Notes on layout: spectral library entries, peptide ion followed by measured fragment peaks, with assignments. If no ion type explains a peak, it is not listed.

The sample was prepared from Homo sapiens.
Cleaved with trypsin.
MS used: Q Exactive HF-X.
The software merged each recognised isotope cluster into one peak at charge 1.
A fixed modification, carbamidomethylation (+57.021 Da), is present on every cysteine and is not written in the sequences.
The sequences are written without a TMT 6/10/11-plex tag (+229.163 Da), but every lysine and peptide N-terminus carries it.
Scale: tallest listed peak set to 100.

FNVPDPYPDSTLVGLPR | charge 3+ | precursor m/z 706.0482
120.081 <47> = F immonium
136.076 <59> = Y immonium
175.119 <19> = y1
185.093 <17> = internal PD-CO
213.088 <56> = internal PD
230.171 <100> = cleaved tag
255.146 <29> = y2-NH3
272.173 <21> = y2
282.109 <6> = internal PDS-H2O
300.120 <11> = internal PDS
310.140 <5> = internal PDP
349.245 <6> = a1
377.240 <17> = b1
401.167 <5> = internal PDST
442.278 <30> = y4
463.288 <5> = a2
491.283 <65> = b2
541.347 <26> = y5
590.352 <81> = b3
654.431 <15> = y6
755.480 <9> = y7
802.432 <99> = b5
842.512 <20> = y8
957.539 <19> = y9
1034.552 <5> = a7
1054.593 <72> = y10
1062.548 <9> = b7
Certainty: 99%

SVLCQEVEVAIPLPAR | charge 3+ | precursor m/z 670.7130
101.071 <8> = Q immonium
102.055 <12> = E immonium
133.043 <12> = C(cam) immonium
158.093 <8> = y1-NH3
175.119 <25> = y1
230.171 <100> = cleaved tag
317.203 <5> = b1
326.183 <16> = y3-NH3
343.210 <8> = y3
416.272 <19> = b2
529.356 <28> = b3
553.347 <33> = y5
666.432 <6> = y6
689.387 <20> = b4
737.469 <11> = y7
789.449 <9> = a5
817.446 <10> = b5
836.538 <5> = y8
946.489 <16> = b6
965.580 <7> = y9
1174.601 <5> = b8
Certainty: 99%